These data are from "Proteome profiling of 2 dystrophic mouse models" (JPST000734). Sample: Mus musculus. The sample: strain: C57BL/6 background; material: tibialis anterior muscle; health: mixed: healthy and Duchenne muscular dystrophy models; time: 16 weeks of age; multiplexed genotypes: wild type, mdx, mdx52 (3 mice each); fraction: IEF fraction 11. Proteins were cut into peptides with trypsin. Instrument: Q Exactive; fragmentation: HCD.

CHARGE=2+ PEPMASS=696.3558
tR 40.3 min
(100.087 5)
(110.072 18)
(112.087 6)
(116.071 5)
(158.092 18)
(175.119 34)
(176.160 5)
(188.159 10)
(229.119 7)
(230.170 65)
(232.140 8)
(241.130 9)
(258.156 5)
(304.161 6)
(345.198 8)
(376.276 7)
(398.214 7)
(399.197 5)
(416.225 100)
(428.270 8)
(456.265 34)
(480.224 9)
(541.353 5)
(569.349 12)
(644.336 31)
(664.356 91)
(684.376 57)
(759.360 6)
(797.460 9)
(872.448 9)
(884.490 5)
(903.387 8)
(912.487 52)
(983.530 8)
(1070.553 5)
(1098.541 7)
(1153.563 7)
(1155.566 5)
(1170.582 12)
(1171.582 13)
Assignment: [+229.1629]-PEIDLDASM[+15.9949]R
Chance of being right: 0.99
Calculated mass: 1390.6965 Da; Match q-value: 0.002
Explained peaks: y4-CH4SO 416.225, precursor-CH4SO²⁺ 664.356, tag ion 230.170, b4 684.376, b6 912.487, b2 456.265, y1 175.119, y6-CH4SO 644.336, y1-NH3 158.092, b3 569.349, b5 797.460, y4 480.224, y8-CH4SO 872.448, a2 428.270, b7 983.530, Imm-R-NH3 112.087, y7-CH4SO 759.360, a3 541.353, a6 884.490, y2-CH4SO 258.156, b8 1070.553